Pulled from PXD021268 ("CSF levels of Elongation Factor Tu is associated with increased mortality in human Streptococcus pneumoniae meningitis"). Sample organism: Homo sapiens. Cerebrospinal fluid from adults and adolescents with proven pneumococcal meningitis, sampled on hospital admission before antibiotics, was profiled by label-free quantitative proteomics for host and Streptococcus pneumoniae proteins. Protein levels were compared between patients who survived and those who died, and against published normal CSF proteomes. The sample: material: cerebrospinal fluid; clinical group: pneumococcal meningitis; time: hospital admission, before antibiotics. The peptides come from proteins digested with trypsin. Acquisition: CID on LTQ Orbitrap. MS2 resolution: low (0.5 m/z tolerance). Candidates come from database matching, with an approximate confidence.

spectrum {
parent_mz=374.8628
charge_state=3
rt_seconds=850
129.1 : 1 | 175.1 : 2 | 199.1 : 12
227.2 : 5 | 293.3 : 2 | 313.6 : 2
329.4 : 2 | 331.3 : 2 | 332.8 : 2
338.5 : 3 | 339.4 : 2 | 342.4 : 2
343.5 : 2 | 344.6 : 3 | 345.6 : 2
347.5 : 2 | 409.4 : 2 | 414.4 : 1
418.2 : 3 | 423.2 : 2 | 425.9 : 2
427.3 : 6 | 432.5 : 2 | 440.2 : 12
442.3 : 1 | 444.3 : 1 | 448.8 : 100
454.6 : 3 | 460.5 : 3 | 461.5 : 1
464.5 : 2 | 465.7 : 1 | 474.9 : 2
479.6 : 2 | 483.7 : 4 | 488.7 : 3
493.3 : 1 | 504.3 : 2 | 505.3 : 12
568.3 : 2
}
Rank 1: IIHFGTREK and a sodium ion in place of a proton (+21.982 Da), position not fixed by the fragments
Assignment confidence: strong, 90%
Other possibilities: none
Protein match: Complement C5 (C5, P01031)
Residues: 509-517
Protein's organism: Homo sapiens
Peaks accounted for:
ion	m/z
a2	199.1
b2	227.2
y7-NH3^2 or y7-H2O^2	440.2
y7^2	448.8
b8^2	488.7
y8^2	505.3